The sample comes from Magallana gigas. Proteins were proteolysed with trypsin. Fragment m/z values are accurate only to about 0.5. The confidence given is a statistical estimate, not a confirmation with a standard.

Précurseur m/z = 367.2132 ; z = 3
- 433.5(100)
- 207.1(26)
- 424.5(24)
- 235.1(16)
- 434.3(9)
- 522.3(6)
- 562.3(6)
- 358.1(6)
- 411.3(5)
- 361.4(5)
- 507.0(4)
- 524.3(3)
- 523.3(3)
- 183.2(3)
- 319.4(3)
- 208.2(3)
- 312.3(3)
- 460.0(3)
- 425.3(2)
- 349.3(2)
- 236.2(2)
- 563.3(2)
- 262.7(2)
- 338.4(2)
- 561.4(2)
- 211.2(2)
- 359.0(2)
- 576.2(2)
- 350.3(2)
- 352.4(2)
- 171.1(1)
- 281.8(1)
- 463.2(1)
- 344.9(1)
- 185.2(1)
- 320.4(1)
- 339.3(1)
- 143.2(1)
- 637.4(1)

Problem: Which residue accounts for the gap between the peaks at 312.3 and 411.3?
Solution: Delta = 99.0; match: valine (V) (residue mass 99.1).

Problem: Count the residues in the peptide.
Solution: The peptide is 9 residues long.

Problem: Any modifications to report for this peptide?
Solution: No.

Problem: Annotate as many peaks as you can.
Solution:
| m/z | ion |
|---|---|
| 312.3 | y2 |
| 411.3 | y3 |
| 524.3 | y4 |
| 319.4 | y5 2+ |
| 433.5 | y7 2+ |
| 507.0 | y8 2+ |
| 235.1 | b2 |
| 424.5 | y7-H2O 2+ |
| 207.1 | a2 |
| 361.4 | prec-H2O 3+ |

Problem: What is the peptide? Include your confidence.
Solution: SFEVLIVHR (0.99)

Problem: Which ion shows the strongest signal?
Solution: Identity of m/z 433.5: y7 2+ - the last 7 residues (EVLIVHR), charge 2+.